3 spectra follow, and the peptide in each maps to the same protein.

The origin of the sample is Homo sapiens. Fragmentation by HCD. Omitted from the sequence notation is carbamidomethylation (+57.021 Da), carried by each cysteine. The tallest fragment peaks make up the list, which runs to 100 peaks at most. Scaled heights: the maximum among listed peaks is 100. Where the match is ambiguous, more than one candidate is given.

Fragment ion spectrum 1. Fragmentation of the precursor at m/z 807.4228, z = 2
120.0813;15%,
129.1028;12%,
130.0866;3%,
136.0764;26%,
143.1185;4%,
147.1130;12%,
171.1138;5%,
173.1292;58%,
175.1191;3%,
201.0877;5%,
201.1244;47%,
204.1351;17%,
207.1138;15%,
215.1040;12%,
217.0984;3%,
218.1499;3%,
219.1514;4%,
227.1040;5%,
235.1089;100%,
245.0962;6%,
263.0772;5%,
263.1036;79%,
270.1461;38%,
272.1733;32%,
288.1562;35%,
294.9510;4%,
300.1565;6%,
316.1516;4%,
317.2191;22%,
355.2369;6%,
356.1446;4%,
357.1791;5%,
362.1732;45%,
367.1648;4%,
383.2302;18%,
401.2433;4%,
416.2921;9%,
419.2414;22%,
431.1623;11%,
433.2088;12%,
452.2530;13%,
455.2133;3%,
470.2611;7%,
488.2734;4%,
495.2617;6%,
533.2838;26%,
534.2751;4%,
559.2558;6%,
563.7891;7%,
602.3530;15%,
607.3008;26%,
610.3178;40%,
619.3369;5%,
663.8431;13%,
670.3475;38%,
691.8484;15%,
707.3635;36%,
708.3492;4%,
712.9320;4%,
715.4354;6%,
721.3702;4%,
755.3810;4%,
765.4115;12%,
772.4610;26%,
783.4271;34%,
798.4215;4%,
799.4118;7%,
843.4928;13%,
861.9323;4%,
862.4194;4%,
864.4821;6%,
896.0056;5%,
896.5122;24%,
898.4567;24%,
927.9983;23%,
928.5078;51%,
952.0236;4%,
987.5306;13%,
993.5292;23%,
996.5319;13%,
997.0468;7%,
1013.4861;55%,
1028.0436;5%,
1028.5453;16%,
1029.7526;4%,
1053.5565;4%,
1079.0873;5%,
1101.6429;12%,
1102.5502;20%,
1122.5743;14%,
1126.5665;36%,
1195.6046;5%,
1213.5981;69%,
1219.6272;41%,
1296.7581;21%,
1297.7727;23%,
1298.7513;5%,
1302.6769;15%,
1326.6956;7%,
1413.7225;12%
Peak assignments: y10 (1213.5981) | a2 (173.1292) | y8 (1013.4861) | b2 (201.1244) | y5 (670.3475) | b3-18 (270.1461) | y9 (1126.5665) | y12(2+) (707.3635) | b3 (288.1562) | y6 (783.4271) | y2 (272.1733) | y10(2+) (607.3008) | y4 (533.2838) | y7 (898.4567) | y3 (419.2414) | b4-18 (383.2302) | immonium F (120.0813) | y11(2+) (663.8431) | y12 (1413.7225) | y11 (1326.6956) | y9(2+) (563.7891) | b5-18 (470.2611) | b11 (1195.6046) | b5 (488.2734) | internal SLD (316.1516) | precursor-18(2+) (798.4215) | y13-17(2+) (755.3810) | b4 (401.2433) | y1 (175.1191)
Peptide matches:
#1 SLSLSLDDLHNFPR [0.99]

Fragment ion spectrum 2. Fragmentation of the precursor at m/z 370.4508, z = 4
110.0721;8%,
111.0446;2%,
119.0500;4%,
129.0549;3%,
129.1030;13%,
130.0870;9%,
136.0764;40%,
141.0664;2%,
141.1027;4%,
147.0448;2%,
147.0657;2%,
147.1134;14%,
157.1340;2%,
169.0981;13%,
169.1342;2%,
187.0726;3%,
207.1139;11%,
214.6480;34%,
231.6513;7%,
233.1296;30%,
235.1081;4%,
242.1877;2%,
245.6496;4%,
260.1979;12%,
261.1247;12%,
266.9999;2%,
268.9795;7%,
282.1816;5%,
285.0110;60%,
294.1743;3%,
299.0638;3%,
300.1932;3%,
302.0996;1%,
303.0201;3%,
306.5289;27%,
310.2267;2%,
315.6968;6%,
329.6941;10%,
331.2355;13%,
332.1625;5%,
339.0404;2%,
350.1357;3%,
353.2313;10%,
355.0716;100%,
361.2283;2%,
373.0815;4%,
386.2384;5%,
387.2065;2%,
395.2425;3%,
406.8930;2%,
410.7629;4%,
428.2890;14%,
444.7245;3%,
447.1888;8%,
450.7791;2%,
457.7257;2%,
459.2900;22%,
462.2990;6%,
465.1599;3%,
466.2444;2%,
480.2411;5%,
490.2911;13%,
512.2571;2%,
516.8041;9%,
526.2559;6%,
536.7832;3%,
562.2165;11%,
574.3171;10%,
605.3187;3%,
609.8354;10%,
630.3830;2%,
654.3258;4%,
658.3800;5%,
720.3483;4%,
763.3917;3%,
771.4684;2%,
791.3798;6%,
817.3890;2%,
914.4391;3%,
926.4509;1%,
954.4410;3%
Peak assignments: immonium Y (136.0764) | y4(2+) (214.6480) | a2 (233.1296) | y8(3+) (306.5289) | y8(2+) (459.2900) | y1 (147.1134) | y4 (428.2890) | y3 (331.2355) | y1-18 (129.1030) | internal PA (169.0981) | internal PVRH (490.2911) | b2 (261.1247) | y2 (260.1979) | b5 (562.2165) | internal YA-28 (207.1139) | internal PVR (353.2313) | y11(2+) (609.8354) | y10(2+) (574.3171) | y9(2+) (516.8041) | y1-17 (130.0870) | immonium H (110.0721) | b4 (447.1888) | b9(2+) (526.2559) | internal PVRHPA (658.3800) | internal PAL (282.1816) | b3 (332.1625) | internal PA-28 (141.1027) | y7(2+) (410.7629) | internal YA (235.1081) | b8 (914.4391) | internal YADD (465.1599) | internal YAD (350.1357) | internal AD (187.0726) | b8(2+) (457.7257) | y2-18 (242.1877) | y6(2+) (361.2283) | y8-17(2+) (450.7791) | y11(3+) (406.8930) | internal ADD (302.0996)
Peptide matches:
#1 PYADDPVRHPALK [0.99]

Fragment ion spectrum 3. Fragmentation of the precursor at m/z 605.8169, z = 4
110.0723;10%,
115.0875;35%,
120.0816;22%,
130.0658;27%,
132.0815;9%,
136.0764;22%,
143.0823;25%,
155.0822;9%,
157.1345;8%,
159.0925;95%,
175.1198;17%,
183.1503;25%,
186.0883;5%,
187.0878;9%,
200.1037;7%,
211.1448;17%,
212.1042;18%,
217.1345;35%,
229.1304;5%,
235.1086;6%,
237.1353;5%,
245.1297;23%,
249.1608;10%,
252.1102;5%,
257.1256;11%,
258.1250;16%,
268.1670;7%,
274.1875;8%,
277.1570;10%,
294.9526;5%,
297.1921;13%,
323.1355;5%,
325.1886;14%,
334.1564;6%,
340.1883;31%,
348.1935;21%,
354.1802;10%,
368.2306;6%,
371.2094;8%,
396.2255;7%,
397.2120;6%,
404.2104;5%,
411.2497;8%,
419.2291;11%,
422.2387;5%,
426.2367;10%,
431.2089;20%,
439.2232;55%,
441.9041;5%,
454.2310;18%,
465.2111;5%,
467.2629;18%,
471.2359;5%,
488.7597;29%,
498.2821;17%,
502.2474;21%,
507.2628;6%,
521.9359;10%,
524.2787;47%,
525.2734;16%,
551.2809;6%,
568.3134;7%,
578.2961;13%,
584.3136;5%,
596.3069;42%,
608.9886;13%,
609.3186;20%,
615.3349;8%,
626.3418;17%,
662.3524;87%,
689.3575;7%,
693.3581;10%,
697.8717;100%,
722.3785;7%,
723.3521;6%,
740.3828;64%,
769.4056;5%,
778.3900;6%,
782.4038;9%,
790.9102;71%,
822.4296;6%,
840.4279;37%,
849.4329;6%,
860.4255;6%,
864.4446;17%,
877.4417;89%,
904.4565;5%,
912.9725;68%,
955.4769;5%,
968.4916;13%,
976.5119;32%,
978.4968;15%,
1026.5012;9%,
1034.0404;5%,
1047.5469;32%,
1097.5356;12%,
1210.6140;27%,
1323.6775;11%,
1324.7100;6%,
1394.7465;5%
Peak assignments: y12(2+) (697.8717) | immonium W (159.0925) | y7 (877.4417) | y11(2+) (662.3524) | y13(2+) (790.9102) | y15(2+) (912.9725) | y6 (740.3828) | y7(2+) (439.2232) | y9(2+) (524.2787) | b7 (596.3069) | b9 (840.4279) | a2 (115.0875) | internal PF-28 (217.1345) | y8 (976.5119) | y9 (1047.5469) | internal PLE (340.1883) | y8(2+) (488.7597) | precursor(2+) (1210.6140) | internal PL-28 (183.1503) | b2 (143.0823) | internal PF (245.1297) | immonium Y (136.0764) | immonium F (120.0816) | internal ALY (348.1935) | internal PFWA (502.2474) | y5-17 (609.3186) | internal PFW (431.2089) | b6 (467.2629) | internal GGP (212.1042) | y5 (626.3418) | y4 (498.2821) | y14(2+) (864.4446) | internal PL (211.1448) | y1 (175.1198) | internal WA (258.1250) | internal GGPL (325.1886) | y15(3+) (608.9886) | b7-18 (578.2961) | y16-18(2+) (968.4916) | b4 (257.1256) | internal ALYA (419.2291) | immonium H (110.0723) | b8 (693.3581) | internal LY (277.1570) | internal LY-28 (249.1608) | b5 (354.1802) | internal GP (155.0822) | b10 (1026.5012) | y13-17(2+) (782.4038) | internal PFWAL (615.3349) | y3 (411.2497) | y2 (274.1875) | internal WAL (371.2094) | y6-18 (722.3785) | internal GPL (268.1670) | a7 (568.3134) | y12-17(2+) (689.3575) | b3 (200.1037) | internal YA (235.1086) | y6-17 (723.3521) | internal FW (334.1564) | internal GPLE (397.2120) | internal AGG (186.0883) | y17(2+) (1034.0404) | a4 (229.1304) | internal PLEPF (584.3136) | y11(3+) (441.9041) | y10(3+) (404.2104) | y15-17(2+) (904.4565) | internal YAVH (471.2359) | y12 (1394.7465) | internal VH (237.1353) | internal HN (252.1102)
Peptide matches:
#1 AAGGPLEPFWALYAVHNQSHVR [0.99]

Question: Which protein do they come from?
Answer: Sulfite oxidase, mitochondrial (SUOX, P51687).

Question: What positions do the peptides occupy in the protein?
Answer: AAGGPLEPFWALYAVHNQSHVR (128-149), PYADDPVRHPALK (175-187), SLSLSLDDLHNFPR (242-255).

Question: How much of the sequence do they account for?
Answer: Of the 545 residues in the protein, the peptides cover 49, or 9%.